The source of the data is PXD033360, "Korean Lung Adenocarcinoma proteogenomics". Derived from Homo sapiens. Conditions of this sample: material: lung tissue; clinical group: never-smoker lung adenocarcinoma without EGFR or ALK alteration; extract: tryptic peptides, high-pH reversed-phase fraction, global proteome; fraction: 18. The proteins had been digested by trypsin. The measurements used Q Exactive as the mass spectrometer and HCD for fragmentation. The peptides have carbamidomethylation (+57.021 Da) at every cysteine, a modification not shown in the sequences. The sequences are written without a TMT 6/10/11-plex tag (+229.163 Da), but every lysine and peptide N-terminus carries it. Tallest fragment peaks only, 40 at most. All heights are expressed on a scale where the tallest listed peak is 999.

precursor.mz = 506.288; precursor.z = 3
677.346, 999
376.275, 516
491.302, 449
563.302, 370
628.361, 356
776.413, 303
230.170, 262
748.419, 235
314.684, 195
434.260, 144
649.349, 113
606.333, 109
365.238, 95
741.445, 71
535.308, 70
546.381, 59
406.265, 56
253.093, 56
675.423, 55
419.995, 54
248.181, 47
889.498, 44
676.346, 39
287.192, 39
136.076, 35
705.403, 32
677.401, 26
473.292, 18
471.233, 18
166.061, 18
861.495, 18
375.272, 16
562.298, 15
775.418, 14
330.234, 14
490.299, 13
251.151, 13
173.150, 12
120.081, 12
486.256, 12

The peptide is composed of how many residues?
9 residues long.

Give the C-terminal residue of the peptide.
Lysine (K)

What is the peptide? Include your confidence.
GFENVIHDK
Conf.: 0.99

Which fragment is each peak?
677.346 b4, 376.275 y1, 491.302 y2, 563.302 b3, 628.361 y3, 776.413 b5, 230.170 cleaved tag, 748.419 a5, 314.684 y3^2, 434.260 b2, 649.349 a4, 741.445 y4, 535.308 a3, 406.265 a2, 253.093 int HD, 889.498 b6, 287.192 b1, 473.292 y2-H2O, 251.151 int IH, 120.081 imm. F

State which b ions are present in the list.
b1, b2, b3, b4, b5 and b6.

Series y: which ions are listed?
y1, y2, y3 and y4.